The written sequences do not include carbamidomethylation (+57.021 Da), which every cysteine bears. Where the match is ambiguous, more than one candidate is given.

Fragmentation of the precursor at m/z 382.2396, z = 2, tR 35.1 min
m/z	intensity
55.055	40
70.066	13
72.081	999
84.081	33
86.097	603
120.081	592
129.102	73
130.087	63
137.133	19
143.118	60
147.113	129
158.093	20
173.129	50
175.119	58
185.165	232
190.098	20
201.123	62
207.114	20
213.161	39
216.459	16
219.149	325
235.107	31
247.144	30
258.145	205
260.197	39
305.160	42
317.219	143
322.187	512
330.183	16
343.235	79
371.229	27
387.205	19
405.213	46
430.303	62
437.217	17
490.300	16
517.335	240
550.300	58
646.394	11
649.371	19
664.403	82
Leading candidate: VFSLGIK
How sure: very high, 99%
Modified residues: none
Theoretical neutral mass: 762.4640 Da
Error: +0.9 ppm
Explained intensity: 75%
Bonds covered: 6 of 6
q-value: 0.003
From protein: Collagen alpha-1(XII) chain (Col12a1, Q60847)
Measured neutral mass: 762.465 Da
Peak annotations:
ion	m/z
immonium V	72.081
immonium K-NH3	84.081
immonium L/I	86.097
immonium F	120.081
y1-H2O	129.102
y1-NH3	130.087
y1	147.113
internal-SL-CO	173.129
internal-SL	201.123
internal-FS-CO	207.114
a2	219.149
internal-FS	235.107
b2	247.144
internal-SLG	258.145
y2	260.197
y3	317.219
internal-SLGI	371.229
internal-FSLG	405.213
y4	430.303
y5	517.335
y6-H2O	646.394
y6	664.403

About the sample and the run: Organism of origin: Mus musculus. The sample: strain: C57BL/6; material: knee joint cartilage; health: osteoarthritis (anterior cruciate ligament transection). Enzymatic digestion was performed using trypsin. Measurements were performed with Q Exactive HF as the instrument.